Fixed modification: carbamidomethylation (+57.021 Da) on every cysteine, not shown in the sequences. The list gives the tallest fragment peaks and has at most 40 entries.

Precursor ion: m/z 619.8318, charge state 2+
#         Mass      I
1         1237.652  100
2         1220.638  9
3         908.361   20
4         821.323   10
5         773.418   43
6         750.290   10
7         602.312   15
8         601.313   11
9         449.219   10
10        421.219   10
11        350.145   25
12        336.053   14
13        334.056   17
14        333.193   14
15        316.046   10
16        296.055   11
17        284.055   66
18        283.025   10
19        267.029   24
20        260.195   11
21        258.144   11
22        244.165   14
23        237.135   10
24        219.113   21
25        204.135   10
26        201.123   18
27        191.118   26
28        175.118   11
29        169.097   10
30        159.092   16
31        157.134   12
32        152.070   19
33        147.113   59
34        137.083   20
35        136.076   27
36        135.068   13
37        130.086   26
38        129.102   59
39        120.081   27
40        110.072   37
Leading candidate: QTHVPLTEWK (0.90)
Calculated mass: 1237.6455 Da
Explained intensity: 33%
Bond coverage: 3 of 9
Protein match: Delta-1-pyrroline-5-carboxylate dehydrogenase, mitochondrial (aldh4a1, Q7SY23)
Organism: Danio rerio
Neutral mass: 1237.649 Da
Matched peaks: y1+ +K (147.11), y2+ +W (333.19), y6+ (773.42), y1-H2O+ (129.10), y1-NH3+ (130.09), b3-NH3+ (350.15), b4-NH3+ (449.22), H immonium (110.07), W immonium (159.09)

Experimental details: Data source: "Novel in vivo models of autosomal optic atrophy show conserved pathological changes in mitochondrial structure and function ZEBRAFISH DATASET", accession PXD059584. The sample under study is from Danio rerio. Conditions of this sample: material: larval heads. The peptides result from digestion with trypsin. Which instrument? Q Exactive. The software merged each recognised isotope cluster into one peak at charge 1.